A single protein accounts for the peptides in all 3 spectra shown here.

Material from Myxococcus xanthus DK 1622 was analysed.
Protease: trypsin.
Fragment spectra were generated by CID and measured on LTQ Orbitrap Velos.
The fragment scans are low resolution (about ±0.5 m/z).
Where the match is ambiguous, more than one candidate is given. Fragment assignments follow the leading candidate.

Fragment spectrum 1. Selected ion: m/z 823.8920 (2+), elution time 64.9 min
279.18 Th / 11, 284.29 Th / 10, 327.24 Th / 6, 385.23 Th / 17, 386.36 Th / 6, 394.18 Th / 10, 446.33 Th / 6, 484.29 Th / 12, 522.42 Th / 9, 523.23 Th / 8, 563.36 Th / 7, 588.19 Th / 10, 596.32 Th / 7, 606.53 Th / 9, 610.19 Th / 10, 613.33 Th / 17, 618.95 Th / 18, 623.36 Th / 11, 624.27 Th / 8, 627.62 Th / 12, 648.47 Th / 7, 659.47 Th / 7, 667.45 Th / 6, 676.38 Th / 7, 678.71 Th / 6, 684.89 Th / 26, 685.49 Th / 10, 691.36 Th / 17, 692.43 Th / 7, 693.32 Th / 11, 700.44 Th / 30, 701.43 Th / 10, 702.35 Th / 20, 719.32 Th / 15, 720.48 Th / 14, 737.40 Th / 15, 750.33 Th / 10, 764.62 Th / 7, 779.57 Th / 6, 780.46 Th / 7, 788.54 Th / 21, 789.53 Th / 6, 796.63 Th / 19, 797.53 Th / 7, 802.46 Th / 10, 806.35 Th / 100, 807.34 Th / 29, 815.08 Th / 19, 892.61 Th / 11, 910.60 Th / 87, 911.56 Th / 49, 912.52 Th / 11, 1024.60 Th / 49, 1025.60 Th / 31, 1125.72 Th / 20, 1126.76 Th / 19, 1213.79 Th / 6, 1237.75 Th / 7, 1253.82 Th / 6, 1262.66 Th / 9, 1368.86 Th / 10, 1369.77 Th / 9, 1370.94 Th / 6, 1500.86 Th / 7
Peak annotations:
  279.18 b2
  284.29 y2
  385.23 y3
  386.36 y3 isotope
  394.18 b3
  484.29 y4
  522.42 b4
  563.36 y10^2+
  596.32 y5-NH3
  613.33 y5
  623.36 b5
  627.62 y11^2+
  684.89 y12^2+
  700.44 y6
  701.43 y6 isotope
  719.32 b6-H2O
  737.40 b6
  750.33 y13^2+
  815.08 p-H2O^2+
  892.61 y8-H2O
  910.60 y8
  911.56 y8 isotope
  1024.60 y9
  1025.60 y9 isotope
  1125.72 y10
  1253.82 y11
  1262.66 b11
  1368.86 y12
  1369.77 y12 isotope
  1500.86 b13
Peptide candidates:
* FMDQTNPLSEVTHK | firm, 99%

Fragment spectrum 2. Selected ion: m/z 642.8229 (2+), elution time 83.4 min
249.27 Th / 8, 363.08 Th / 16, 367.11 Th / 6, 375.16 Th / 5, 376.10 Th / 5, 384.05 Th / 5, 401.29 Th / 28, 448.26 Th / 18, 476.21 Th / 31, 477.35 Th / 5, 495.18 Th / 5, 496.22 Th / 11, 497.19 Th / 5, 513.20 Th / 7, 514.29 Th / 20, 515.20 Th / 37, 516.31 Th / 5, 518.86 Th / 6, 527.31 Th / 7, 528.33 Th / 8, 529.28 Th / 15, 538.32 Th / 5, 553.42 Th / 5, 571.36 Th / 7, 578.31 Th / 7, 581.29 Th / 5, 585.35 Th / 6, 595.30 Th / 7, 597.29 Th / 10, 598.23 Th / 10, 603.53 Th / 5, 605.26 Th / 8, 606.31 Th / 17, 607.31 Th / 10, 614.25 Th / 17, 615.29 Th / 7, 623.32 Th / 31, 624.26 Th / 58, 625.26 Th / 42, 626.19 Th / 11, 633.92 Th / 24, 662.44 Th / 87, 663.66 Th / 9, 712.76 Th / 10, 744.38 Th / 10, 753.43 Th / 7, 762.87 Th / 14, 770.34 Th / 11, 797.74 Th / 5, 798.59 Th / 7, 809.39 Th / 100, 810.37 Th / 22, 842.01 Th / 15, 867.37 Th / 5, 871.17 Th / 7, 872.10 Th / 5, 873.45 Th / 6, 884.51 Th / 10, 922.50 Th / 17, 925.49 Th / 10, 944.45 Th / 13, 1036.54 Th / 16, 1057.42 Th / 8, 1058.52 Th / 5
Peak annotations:
  249.27 b2
  363.08 b3
  401.29 y3
  448.26 a4
  476.21 b4
  477.35 b4 isotope
  515.20 y4
  516.31 y4 isotope
  518.86 y8^2+
  595.30 a5
  605.26 b5-H2O
  606.31 b5-NH3
  623.32 b5
  633.92 p-H2O^2+
  662.44 y5
  753.43 b6-NH3
  770.34 b6
  809.39 y6
  810.37 y6 isotope
  867.37 b7-NH3
  884.51 b7
  922.50 y7
  1036.54 y8
Peptide candidates:
* FTNLFFNPER | firm, 99%

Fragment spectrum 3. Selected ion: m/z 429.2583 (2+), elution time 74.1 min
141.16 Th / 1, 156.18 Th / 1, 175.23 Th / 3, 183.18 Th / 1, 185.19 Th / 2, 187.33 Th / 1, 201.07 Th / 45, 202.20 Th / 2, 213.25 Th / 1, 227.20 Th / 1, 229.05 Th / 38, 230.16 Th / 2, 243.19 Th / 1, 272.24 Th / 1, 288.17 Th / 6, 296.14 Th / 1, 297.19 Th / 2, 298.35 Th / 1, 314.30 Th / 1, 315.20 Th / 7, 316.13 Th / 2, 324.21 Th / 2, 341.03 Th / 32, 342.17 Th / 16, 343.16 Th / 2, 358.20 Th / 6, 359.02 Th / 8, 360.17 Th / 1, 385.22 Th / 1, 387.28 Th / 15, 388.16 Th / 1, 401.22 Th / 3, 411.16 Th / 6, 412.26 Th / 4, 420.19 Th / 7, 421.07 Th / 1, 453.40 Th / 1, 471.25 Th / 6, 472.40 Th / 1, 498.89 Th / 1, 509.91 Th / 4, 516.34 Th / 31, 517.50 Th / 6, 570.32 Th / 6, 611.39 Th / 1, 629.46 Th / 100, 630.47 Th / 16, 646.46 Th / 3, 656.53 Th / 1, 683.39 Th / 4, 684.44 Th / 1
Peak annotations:
  175.23 y1
  201.07 a2
  229.05 b2
  288.17 y2
  315.20 y5^2+
  342.17 b3
  387.28 y3
  388.16 y3 isotope
  471.25 b4
  472.40 b4 isotope
  516.34 y4
  517.50 y4 isotope
  570.32 b5
  629.46 y5
  630.47 y5 isotope
  683.39 b6
  684.44 b6 isotope
Peptide candidates:
* DILEVIR | good, 85%
* DLLEVLR | speculative, 10%
The sequence fits with Ile and with Leu.

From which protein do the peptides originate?
DNA-directed RNA polymerase subunit beta (rpoB, Q1D7U3).

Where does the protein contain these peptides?
FTNLFFNPER (407-416), DILEVIR (446-452), FMDQTNPLSEVTHK (536-549).

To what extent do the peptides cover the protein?
A total of 31 of 1408 residues (2%).